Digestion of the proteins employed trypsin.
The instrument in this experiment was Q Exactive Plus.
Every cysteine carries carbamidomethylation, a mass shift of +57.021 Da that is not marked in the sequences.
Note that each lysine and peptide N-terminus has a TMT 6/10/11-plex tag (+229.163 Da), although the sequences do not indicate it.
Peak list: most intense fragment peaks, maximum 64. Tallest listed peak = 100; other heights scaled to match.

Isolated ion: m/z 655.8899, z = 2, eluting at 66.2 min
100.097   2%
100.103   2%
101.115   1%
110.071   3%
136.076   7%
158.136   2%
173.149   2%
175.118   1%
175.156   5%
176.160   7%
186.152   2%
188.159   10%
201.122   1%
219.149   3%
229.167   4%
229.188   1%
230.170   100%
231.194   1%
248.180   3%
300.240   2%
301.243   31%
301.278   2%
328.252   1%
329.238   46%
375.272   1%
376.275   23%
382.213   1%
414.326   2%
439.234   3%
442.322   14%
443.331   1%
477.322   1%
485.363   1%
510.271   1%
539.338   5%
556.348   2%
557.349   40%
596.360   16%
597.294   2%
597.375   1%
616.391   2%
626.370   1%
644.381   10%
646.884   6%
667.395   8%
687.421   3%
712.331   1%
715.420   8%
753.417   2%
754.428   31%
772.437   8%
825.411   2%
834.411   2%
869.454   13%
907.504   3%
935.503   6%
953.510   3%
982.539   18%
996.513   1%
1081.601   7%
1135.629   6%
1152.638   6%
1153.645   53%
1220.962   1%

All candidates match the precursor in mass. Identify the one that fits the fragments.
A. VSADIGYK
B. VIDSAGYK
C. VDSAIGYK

Answer: B

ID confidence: 99%
Annotation: 230.170 whole tag; 329.238 b1; 557.349 b3; 301.243 a1; 754.428 y5; 376.275 y1; 982.539 y7; 596.360 y3; 442.322 b2; 869.454 y6; 644.381 b4; 772.437 b6; 715.420 b5; 667.395 y4; 136.076 immonium Y; 935.503 b7; 646.884 prec-18^2+; 539.338 y2; 687.421 a5; 907.504 a7; 414.326 a2; 626.370 b4-18